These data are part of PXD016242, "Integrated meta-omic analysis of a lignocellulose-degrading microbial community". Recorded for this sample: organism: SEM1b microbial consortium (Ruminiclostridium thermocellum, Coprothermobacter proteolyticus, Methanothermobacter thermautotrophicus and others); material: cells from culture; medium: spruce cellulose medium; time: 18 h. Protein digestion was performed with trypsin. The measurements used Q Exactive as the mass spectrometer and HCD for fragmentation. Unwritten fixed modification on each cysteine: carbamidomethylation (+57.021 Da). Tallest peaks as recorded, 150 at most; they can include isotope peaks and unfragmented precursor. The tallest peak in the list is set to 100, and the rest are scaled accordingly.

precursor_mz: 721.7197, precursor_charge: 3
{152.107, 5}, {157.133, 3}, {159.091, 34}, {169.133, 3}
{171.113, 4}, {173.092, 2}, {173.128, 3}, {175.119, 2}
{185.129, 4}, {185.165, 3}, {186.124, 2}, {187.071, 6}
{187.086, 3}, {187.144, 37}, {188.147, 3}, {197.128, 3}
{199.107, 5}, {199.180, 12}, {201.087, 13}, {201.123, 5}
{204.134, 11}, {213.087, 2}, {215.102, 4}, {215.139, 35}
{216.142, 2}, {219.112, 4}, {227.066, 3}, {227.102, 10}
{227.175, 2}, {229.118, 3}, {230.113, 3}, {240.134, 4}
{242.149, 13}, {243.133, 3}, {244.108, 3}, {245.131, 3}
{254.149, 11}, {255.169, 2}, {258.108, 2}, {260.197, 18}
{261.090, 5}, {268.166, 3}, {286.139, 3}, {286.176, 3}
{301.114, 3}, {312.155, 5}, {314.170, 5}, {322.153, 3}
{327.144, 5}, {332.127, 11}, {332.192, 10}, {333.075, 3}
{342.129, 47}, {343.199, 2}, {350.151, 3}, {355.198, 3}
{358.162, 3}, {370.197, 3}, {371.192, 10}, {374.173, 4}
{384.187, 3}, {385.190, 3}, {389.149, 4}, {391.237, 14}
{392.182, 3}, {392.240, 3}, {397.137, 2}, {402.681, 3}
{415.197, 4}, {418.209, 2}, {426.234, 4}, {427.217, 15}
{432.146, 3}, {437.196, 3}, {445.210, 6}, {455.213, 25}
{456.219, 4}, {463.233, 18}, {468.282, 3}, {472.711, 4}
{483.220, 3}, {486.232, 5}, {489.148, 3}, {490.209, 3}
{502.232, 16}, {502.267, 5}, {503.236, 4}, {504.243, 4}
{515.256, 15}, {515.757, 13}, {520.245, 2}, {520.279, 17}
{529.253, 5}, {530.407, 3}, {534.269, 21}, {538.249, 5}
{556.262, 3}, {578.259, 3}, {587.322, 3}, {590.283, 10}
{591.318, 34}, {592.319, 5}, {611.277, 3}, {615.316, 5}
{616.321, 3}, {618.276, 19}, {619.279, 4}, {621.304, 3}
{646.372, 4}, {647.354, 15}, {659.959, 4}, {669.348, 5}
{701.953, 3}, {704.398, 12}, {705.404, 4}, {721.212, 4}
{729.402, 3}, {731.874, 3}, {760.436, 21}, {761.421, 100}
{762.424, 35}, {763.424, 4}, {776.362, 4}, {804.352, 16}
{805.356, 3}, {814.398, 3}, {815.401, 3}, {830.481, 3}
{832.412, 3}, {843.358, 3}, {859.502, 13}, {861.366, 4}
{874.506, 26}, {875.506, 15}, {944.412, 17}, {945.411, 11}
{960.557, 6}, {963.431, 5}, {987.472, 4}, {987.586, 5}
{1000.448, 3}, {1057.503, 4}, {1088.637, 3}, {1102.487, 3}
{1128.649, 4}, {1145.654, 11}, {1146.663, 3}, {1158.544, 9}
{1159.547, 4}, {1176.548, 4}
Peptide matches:
- LTPEDIYWGTLLGIAEMIK (99%)
Modifications: none | Chemical formula: C101H159N21O29S | Calculated mass: 2162.1333 Da | Mass error: +1.8 ppm | Backbone bonds with an ion: 14 of 18 | From protein: 5-methylthioadenosine/S-adenosylhomocysteine deaminase (mtaD, A3DEQ2) | Position in protein: 98-116 | Taxon: Acetivibrio thermocellus | Neutral mass: 2162.137 Da | Order not fixed by the main ion series: L1-T2, P3-D5, I18-K19
Fragment annotation:
157.133 IA-CO internal
159.091 Imm-W
171.113 LG internal
173.092 AE-CO internal
185.129 IA internal
187.144 a2
188.147 a2 M+1
197.128 b2-H2O
199.107 TP internal
199.180 LL-CO internal
201.087 AE internal
201.123 DI-CO internal
215.139 b2
216.142 b2 M+1
227.102 PE internal
227.175 LL internal
229.118 DI internal
242.149 GIA internal
244.108 WG internal
245.131 MI internal
260.197 y2
261.090 EM internal
314.170 IAE internal
322.153 YW-CO internal
332.127 AEM internal
342.129 PED internal
350.151 YW internal
358.162 EDI internal
371.192 GIAE internal
374.173 EMI internal
391.237 y3
392.182 DIY internal
392.240 y3 M+1
445.210 IAEM internal
455.213 PEDI internal
456.219 PEDI internal M+1
463.233 IYW internal
502.267 y4-H2O
520.279 y4
538.249 b5-H2O
556.262 b5
578.259 DIYW internal
591.318 y5
592.319 y5 M+1
618.276 PEDIY internal
619.279 PEDIY internal M+1
669.348 b6
704.398 y6
705.404 y6 M+1
761.421 y7
762.424 y7 M+1
763.424 y7 M+2
804.352 PEDIYW internal
805.356 PEDIYW internal M+1
814.398 b7-H2O
815.401 b7-H2O M+1
832.412 b7
874.506 y8
875.506 y8 M+1
987.586 y9
1057.503 b9-H2O
1088.637 y10
1145.654 y11
1146.663 y11 M+1
1158.544 b10-H2O
1159.547 b10-H2O M+1
1176.548 b10